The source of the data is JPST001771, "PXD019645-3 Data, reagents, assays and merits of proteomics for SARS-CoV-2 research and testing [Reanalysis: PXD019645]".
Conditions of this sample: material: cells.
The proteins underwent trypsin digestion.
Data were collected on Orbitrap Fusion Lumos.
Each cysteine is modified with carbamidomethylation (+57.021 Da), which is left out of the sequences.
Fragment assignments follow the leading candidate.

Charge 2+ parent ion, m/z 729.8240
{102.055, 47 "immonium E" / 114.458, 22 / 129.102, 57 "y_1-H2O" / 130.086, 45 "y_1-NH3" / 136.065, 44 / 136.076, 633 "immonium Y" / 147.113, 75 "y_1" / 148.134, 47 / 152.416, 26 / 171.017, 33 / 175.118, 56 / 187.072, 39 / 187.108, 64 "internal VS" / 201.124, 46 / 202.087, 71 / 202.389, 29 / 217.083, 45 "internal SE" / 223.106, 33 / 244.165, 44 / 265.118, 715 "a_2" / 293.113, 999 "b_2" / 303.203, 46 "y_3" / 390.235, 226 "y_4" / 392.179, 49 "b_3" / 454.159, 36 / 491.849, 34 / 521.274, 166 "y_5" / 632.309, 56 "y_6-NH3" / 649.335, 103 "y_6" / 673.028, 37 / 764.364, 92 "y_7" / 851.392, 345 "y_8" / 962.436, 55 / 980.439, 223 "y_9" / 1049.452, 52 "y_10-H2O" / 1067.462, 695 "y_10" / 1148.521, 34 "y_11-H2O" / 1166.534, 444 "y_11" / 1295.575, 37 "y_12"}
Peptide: YEVSESDQMSGVK, confident, 99%
Elemental formula: C60H95N15O25S; Mass error: -0.7 ppm; Explained intensity: 89%; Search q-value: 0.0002